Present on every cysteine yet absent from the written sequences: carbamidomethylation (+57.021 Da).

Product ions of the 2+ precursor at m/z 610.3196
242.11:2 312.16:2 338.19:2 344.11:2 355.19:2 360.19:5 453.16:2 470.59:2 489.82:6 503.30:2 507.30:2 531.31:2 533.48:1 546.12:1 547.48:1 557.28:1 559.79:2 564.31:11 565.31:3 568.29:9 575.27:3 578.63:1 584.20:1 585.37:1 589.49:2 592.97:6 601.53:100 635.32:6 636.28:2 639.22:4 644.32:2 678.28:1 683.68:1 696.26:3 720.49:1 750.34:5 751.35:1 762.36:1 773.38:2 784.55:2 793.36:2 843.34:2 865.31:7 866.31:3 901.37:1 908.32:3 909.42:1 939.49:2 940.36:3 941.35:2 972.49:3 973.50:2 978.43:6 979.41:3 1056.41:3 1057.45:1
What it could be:
1) QLLDDAGFNVK (prob. 0.99)
PTMs: none | Measured neutral mass: 1218.625 Da | Order not shown by the fragments: Q1-L2, N9-K11
Matched peaks: 601.53 [parent-H2O(2+)] | 564.31 [y5] | 568.29 [b5-NH3] | 865.31 [y8] | 635.32 [y6] | 978.43 [y9] | 489.82 [y9(2+)] | 360.19 [y3] | 750.34 [y7] | 639.22 [b6-NH3] | 866.31 [y8+i] | 565.31 [y5+i] | 1056.41 [b10-NH3] | 696.26 [b7-NH3] | 979.41 [y9+i] | 453.16 [b4-NH3] | 355.19 [b3] | 636.28 [y6+i] | 507.30 [y4] | 751.35 [y7+i] | 1057.45 [b10-NH3+i]

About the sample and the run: Sample species: Eubacterium limosum. The sample: strain: ATCC 8486; genome: CP019962.1; material: cells; treatment: gamma-butyrobetaine as growth substrate; dose: 50 mM; medium: defined anaerobic low salt medium. Digestion: trypsin. Tandem mass spectra were obtained on Orbitrap Fusion. Low-resolution MS/MS; allow 0.5 m/z on fragment masses.